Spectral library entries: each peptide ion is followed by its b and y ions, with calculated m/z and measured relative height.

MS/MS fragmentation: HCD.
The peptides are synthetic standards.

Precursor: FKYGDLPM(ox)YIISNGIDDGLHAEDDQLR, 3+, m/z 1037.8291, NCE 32
175.119   58 "y1"
276.171   59 "b2"
288.203   10 "y2"
416.262   69 "y3"
439.234   32 "b3"
492.231   75 "y8^2"
496.255   14 "b4"
531.289   59 "y4"
548.773   6 "y9^2"
566.263   6 "b9^2"
577.283   56 "y10^2"
611.282   33 "b5"
634.797   25 "y11^2"
646.315   30 "y5"
692.310   10 "y12^2"
724.366   56 "b6"
775.358   43 "y6"
777.363   14 "y14^2"
808.395   6 "b14^2"
834.385   9 "y15^2"
846.395   100 "y7"
877.901   24 "y16^2"
934.443   14 "y17^2"
968.455   11 "b8"
983.454   87 "y8"
1072.516   9 "y19^2"
1096.538   13 "y9"
1153.560   53 "y10"
1194.560   31 "y21^2"
1244.602   11 "b10"
1268.587   34 "y11"
1383.614   35 "y12"
1553.719   19 "y14"
1754.794   24 "y16"

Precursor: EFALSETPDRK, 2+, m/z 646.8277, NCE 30
147.113   3 "y1"
277.118   29 "b2"
303.214   14 "y2"
308.674   1 "y5^2"
348.155   41 "b3"
416.712   8 "y7^2"
418.241   1 "y3"
461.239   4 "b4"
473.254   12 "y8^2"
508.772   20 "y9^2"
515.294   27 "y4"
548.271   2 "b5"
582.306   9 "y10^2"
616.341   29 "y5"
677.314   1 "b6"
745.384   28 "y6"
778.362   1 "b7"
832.416   100 "y7"
945.500   34 "y8"
1016.537   32 "y9"
1146.543   2 "b10"

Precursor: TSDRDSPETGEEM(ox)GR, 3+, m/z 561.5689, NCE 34
175.119   6 "y1"
189.087   11 "b2"
232.140   13 "y2"
331.641   12 "b6^2"
347.645   6 "y6^2"
379.176   22 "y3"
380.167   28 "b7^2"
398.169   19 "y7^2"
444.688   16 "b8^2"
495.212   10 "b9^2"
508.218   52 "y4"
511.216   11 "y9^2"
575.242   13 "b5"
637.261   39 "y5"
662.274   100 "b6"
694.282   98 "y6"
747.810   11 "y13^2"
759.327   13 "b7"
791.326   10 "y14^2"
795.330   63 "y7"
888.369   84 "b8"
924.373   8 "y8"
989.417   8 "b9"
1046.438   8 "b10"

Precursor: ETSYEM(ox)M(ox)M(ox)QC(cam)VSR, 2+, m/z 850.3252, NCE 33
175.119   28 "y1"
231.098   11 "b2"
262.151   100 "y2"
318.130   12 "b3"
361.219   38 "y3"
472.193   6 "y7^2"
481.193   4 "b4"
521.250   68 "y4"
545.711   19 "y8^2"
610.232   12 "y9^2"
610.235   12 "b5"
649.309   52 "y5"
691.764   11 "y10^2"
735.280   4 "y11^2"
757.271   3 "b6"
785.804   1 "y12^2"
796.344   39 "y6"
904.306   2 "b7"
943.379   32 "y7"
1090.415   26 "y8"
1179.400   1 "b9"
1219.457   20 "y9"
1382.521   3 "y10"
1469.553   4 "y11"

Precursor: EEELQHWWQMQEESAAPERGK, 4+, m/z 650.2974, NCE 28
147.113   12 "y1"
259.092   15 "b2"
293.669   18 "y5^2"
329.188   9 "y6^2"
408.222   17 "y8^2"
444.879   6 "y12^3"
472.743   12 "y9^2"
537.265   33 "y10^2"
586.331   92 "y5"
601.294   44 "y11^2"
657.368   20 "y6"
666.814   100 "y12^2"
699.990   14 "y17^3"
728.405   17 "y7"
730.844   43 "y13^2"
737.685   33 "y18^3"
766.337   11 "b6"
780.699   39 "y19^3"
815.437   38 "y8"
823.883   11 "y14^2"
916.923   10 "y15^2"
944.480   18 "y9"
1073.522   15 "y10"

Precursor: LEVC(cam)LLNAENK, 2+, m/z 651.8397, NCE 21
147.113   12 "y1"
243.134   100 "b2"
261.156   20 "y2"
342.202   38 "b3"
390.198   7 "y3"
461.235   8 "y4"
502.233   23 "b4"
530.776   89 "y9^2"
575.278   41 "y5"
615.317   40 "b5"
688.362   84 "y6"
728.401   16 "b6"
801.446   50 "y7"
961.477   73 "y8"
1042.524   7 "b9"
1060.546   63 "y9"

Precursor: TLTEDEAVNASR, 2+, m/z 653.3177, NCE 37
175.119   18 "y1"
215.139   69 "b2"
262.151   11 "y2"
316.187   10 "b3"
333.188   13 "y3"
431.207   1 "y8^2"
445.229   1 "b4"
447.231   45 "y4"
546.299   39 "y5"
560.256   1 "b5"
617.337   63 "y6"
746.379   62 "y7"
760.336   1 "b7"
861.406   87 "y8"
973.447   3 "b9"
990.449   46 "y9"
1091.496   100 "y10"
1204.580   1 "y11"

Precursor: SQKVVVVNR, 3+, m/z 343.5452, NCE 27
175.119   100 "y1"
216.098   10 "b2"
289.162   25 "y2"
344.193   27 "b3"
388.230   78 "y3"
407.269   3 "y7^2"
443.261   33 "b4"
487.299   39 "y4"
542.330   25 "b5"
586.367   8 "y5"
641.398   5 "b6"
685.436   3 "y6"

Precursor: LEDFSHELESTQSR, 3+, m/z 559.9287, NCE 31
175.119   14 "y1"
243.134   36 "b2"
262.151   6 "y2"
358.161   8 "b3"
390.210   7 "y3"
429.685   3 "b7^2"
491.257   8 "y4"
543.762   26 "y9^2"
578.289   30 "y5"
587.278   20 "y10^2"
660.813   17 "y11^2"
707.332   24 "y6"
718.326   100 "y12^2"
729.320   6 "b6"
782.847   65 "y13^2"
820.416   20 "y7"
858.363   9 "b7"
949.458   23 "y8"

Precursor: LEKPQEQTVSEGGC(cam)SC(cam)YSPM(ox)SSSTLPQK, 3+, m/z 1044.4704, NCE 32
147.113   6 "y1"
243.134   4 "b2"
275.171   5 "y2"
372.224   100 "y3"
485.308   10 "y4"
546.274   22 "y10^2"
586.356   6 "y5"
589.790   4 "y11^2"
596.340   4 "b5"
673.388   7 "y6"
725.383   6 "b6"
760.420   8 "y7"
847.452   11 "y8"
853.441   7 "b7"
954.489   5 "b8"
994.487   4 "y9"
1053.557   10 "b9"
1091.540   41 "y10"
1140.589   6 "b10"
1178.572   22 "y11"
1269.632   6 "b11"
1341.635   9 "y12"
1501.666   3 "y13"

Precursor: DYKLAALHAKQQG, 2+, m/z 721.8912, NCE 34
204.098   36 "y2"
279.098   16 "b2"
332.156   26 "y3"
407.193   18 "b3"
460.251   49 "y4"
520.277   100 "b4"
531.289   51 "y5"
582.846   40 "y11^2"
591.314   31 "b5"
662.351   20 "b6"
668.347   94 "y6"
684.375   23 "b12^2"
781.432   44 "y7"
852.469   47 "y8"
912.494   23 "b8"
923.506   85 "y9"
1036.590   47 "y10"
1111.626   21 "b10"

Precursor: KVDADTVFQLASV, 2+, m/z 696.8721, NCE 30
118.086   13 "y1"
205.118   94 "y2"
228.171   2 "b2"
343.198   5 "b3"
365.193   7 "b7^2"
414.235   5 "b4"
438.727   33 "b8^2"
502.756   45 "b9^2"
517.298   3 "y5"
529.262   12 "b5"
559.298   32 "b10^2"
594.817   7 "b11^2"
630.309   11 "b6"
638.333   6 "b12^2"
664.366   3 "y6"
729.378   93 "b7"
876.446   36 "b8"
1004.505   100 "b9"
1117.589   29 "b10"
1188.626   25 "b11"
1275.658   2 "b12"

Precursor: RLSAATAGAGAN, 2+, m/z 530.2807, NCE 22
133.061   15 "y1"
204.098   5 "y2"
261.119   11 "y3"
270.192   1 "b2"
300.677   1 "b6^2"
332.156   3 "y4"
336.195   1 "b7^2"
357.224   1 "b3"
364.706   13 "b8^2"
389.178   7 "y5"
400.225   35 "b9^2"
428.262   3 "b4"
428.735   100 "b10^2"
460.215   4 "y6"
464.254   49 "b11^2"
499.299   10 "b5"
561.263   2 "y7"
600.346   10 "b6"
632.300   1 "y8"
671.383   20 "b7"
703.337   1 "y9"
728.405   15 "b8"
790.369   1 "y10"
799.442   24 "b9"
856.464   16 "b10"
927.501   11 "b11"

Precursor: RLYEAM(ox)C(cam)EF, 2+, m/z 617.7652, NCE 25
166.086   60 "y1"
270.192   7 "b2"
295.129   9 "y2"
390.689   35 "b6^2"
433.256   18 "b3"
455.159   16 "y3"
535.226   17 "b8^2"
562.298   26 "b4"
602.195   7 "y4"
633.336   52 "b5"
780.371   100 "b6"
940.402   47 "b7"
1069.444   50 "b8"